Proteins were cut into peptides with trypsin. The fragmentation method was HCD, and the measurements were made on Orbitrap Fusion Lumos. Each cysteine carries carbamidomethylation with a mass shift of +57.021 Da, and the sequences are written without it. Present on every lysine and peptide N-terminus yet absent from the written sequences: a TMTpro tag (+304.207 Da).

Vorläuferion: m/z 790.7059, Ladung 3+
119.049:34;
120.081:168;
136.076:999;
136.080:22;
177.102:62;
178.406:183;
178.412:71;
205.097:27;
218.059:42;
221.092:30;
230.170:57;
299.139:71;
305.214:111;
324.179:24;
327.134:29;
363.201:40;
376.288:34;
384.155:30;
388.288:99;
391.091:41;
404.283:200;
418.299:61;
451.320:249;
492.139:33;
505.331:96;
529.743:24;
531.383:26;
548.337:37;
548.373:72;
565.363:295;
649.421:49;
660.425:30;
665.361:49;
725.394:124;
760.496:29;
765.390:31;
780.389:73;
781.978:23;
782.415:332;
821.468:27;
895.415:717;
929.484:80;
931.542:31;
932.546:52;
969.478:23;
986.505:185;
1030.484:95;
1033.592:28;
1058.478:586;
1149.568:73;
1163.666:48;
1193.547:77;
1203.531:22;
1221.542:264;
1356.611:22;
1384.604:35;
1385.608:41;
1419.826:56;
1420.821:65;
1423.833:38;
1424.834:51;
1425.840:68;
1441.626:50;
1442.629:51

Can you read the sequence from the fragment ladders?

The 3+ precursor ion, m/z 790.7059, has neutral mass 2369.096 Da.

y ions, from the C-terminus, starting at water plus a proton (19.018):
y1 451.320: +432.302 = K(+304.21)
y2 565.363: +114.043 = N
y3 725.394: +160.031 = C(+57.02)
y4 782.415: +57.021 = G
y5 929.484: +147.069 = F
y6 986.505: +57.021 = G
y7 1149.568: +163.063 = Y
Spacing between the final y ion and MH+: 1220.54 = a stretch of undetermined residues

b series read N-terminus first; origin at a proton (1.007):
b1 404.283: +403.276 = V with the terminal +304.21
b2 505.331: +101.048 = T
b3 665.361: +160.030 = C(+57.02)
b4 780.389: +115.028 = D
b5 895.415: +115.026 = D
b6 1058.478: +163.063 = Y
b7 1221.542: +163.064 = Y
b8 1384.604: +163.062 = Y
b9 1441.626: +57.022 = G

Peptide matched to the spectrum: VTCDDYYYGFGCNK, computed mass 2369.095 Da.

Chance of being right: 99%
Peak identities: imm(F) 120.08; imm(Y) 136.08; internal-GF-CO 177.10; internal-GF 205.10; internal-GC 218.06; internal-YG 221.09; internal-YY-CO 299.14; tag ion 305.21; internal-YY 327.13; y3++ 363.20; a1 376.29; internal-YYG 384.16; internal-CDD 391.09; b1 404.28; y1 451.32; internal-TCDD 492.14; b2 505.33; y2-NH3 548.34; y2 565.36; b3 665.36; y3 725.39; y4-NH3 765.39; b4 780.39; y4 782.42; b5 895.42; y5 929.48; y6-NH3 969.48; y6 986.51; a6 1030.48; b6 1058.48; y7 1149.57; a7 1193.55; b7-H2O 1203.53; b7 1221.54; a8 1356.61; b8 1384.60; b8 iso1 1385.61; b9 1441.63; b9 iso1 1442.63